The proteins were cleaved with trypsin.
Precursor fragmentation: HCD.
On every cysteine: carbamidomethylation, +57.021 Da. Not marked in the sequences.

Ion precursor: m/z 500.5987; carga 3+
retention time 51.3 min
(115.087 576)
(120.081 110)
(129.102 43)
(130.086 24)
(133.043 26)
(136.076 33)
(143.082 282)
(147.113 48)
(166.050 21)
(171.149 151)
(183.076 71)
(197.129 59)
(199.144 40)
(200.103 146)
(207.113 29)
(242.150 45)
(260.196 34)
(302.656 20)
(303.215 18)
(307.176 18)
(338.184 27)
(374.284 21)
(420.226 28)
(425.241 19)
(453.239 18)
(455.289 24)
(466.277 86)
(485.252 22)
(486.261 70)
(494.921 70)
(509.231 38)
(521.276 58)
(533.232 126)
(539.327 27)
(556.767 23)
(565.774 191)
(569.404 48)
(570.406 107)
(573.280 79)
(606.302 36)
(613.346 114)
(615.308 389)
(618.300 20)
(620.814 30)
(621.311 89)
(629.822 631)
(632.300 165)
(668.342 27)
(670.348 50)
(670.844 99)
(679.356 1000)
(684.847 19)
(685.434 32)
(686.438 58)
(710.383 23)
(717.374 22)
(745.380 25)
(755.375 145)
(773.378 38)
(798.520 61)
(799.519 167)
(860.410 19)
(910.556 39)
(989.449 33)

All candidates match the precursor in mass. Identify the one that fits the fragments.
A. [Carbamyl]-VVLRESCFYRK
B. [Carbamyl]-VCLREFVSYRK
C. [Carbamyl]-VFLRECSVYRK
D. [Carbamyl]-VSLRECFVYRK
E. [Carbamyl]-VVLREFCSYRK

A, [Carbamyl]-VVLRESCFYRK. The b and y ion matches total 13 for A, 5 for B, 5 for C, 5 for D and 10 for E.

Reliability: confident
Peak labels: 147.113 = y1; 303.215 = y2; 466.277 = y3; 613.346 = y4; 307.176 = y4 2+; 773.378 = y5; 860.410 = y6; 989.449 = y7; 573.280 = y8 2+; 629.822 = y9 2+; 679.356 = y10 2+; 453.239 = y10 3+; 143.082 = b1; 242.150 = b2; 129.102 = y1-H2O; 130.086 = y1-NH3; 620.814 = y9-H2O 2+; 621.311 = y9-NH3 2+; 670.348 = y10-H2O 2+; 670.844 = y10-NH3 2+; 710.383 = b6-NH3; 668.342 = b10-H2O 2+; 115.087 = a1; 494.921 = precursor-NH3 3+; 120.081 = immonium F; 133.043 = immonium C(cam); 136.076 = immonium Y